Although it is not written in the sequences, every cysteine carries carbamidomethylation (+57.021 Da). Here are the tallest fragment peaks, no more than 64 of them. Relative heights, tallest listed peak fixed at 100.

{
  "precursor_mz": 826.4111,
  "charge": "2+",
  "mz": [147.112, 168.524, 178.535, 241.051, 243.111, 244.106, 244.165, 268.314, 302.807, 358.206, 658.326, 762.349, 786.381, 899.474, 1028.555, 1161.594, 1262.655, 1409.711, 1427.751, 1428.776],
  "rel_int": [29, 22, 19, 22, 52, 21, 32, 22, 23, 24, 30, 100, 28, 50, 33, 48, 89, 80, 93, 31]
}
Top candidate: NQFTYVIQNSGQPR - 90%
Molecular formula: C72H110N22O23
Calculated monoisotopic mass: 1650.8114 Da
Share of listed intensity explained: 44%
Backbone bonds with an ion: 6 of 13
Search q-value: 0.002
Identified fragments:
1262.66  y11
1409.71  y12
243.11  b2
899.47  y8
1161.59  y10
658.33  y6
786.38  y7

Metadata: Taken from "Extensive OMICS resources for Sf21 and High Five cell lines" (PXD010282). Species in the dataset: Spodoptera frugiperda and Trichoplusia ni. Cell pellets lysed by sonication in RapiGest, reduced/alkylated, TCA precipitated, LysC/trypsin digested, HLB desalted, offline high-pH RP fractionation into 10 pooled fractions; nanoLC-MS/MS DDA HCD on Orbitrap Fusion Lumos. Experimental condition: strain: High Five; material: cells; extract: tryptic peptides, high pH reversed-phase prefractionated; method: MaxQuant Andromeda peak list, HCD FTMS. The protein sample was treated with trypsin for digestion. Where isotope peaks gave a fragment's charge, it was converted to its singly charged m/z.